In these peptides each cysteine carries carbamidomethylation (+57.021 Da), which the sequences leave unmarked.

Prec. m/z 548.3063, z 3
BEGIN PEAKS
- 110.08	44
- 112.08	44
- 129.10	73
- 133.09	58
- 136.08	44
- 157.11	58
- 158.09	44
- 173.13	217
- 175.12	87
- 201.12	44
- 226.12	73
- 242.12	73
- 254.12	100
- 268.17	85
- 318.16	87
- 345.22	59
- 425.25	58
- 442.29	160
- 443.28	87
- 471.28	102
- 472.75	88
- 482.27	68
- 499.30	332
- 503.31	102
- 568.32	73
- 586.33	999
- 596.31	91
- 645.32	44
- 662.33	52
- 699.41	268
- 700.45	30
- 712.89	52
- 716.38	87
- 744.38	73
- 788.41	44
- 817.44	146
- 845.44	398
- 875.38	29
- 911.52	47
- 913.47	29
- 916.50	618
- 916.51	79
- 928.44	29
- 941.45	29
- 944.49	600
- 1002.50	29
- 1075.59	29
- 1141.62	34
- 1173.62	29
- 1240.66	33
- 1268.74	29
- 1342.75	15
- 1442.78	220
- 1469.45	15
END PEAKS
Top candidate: TVNRPYGGVLSGPAVR
Est. probability: 0.99
Modified residues: none
Calculated monoisotopic mass: 1641.8951 Da
Precursor error: +1.2 ppm
Cleavages seen: 8 of 15
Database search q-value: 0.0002
Peak identities:
BEGIN PEAKS
- 110.08	44 = ?
- 112.08	44 = ?
- 129.10	73 = ?
- 133.09	58 = ?
- 136.08	44 = ?
- 157.11	58 = y1-H2O
- 158.09	44 = y1-NH3
- 173.13	217 = a2
- 175.12	87 = y1
- 201.12	44 = b2
- 226.12	73 = ?
- 242.12	73 = ?
- 254.12	100 = ?
- 268.17	85 = internal-PAV
- 318.16	87 = ?
- 345.22	59 = ?
- 425.25	58 = y4-NH3
- 442.29	160 = ?
- 443.28	87 = ?
- 471.28	102 = ?
- 472.75	88 = b9^2
- 482.27	68 = y5-NH3
- 499.30	332 = y5
- 503.31	102 = ?
- 568.32	73 = b5
- 586.33	999 = y6
- 596.31	91 = ?
- 645.32	44 = ?
- 662.33	52 = ?
- 699.41	268 = y7
- 700.45	30 = ?
- 712.89	52 = y14-H2O^2
- 716.38	87 = ?
- 744.38	73 = ?
- 788.41	44 = b7
- 817.44	146 = ?
- 845.44	398 = b8
- 875.38	29 = ?
- 911.52	47 = ?
- 913.47	29 = ?
- 916.50	618 = a9
- 916.51	79 = ?
- 928.44	29 = ?
- 941.45	29 = ?
- 944.49	600 = b9
- 1002.50	29 = ?
- 1075.59	29 = y11
- 1141.62	34 = ?
- 1173.62	29 = ?
- 1240.66	33 = ?
- 1268.74	29 = ?
- 1342.75	15 = ?
- 1442.78	220 = y14
- 1469.45	15 = ?
END PEAKS

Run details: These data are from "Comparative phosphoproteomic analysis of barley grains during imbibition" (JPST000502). Experimental condition: organism: Hordeum vulgare; strain: Golden Promise; material: embryo; extract: phosphopeptide enrichment (HAMMOC, titania). The digest was prepared with trypsin. Data acquired on TripleTOF 5600.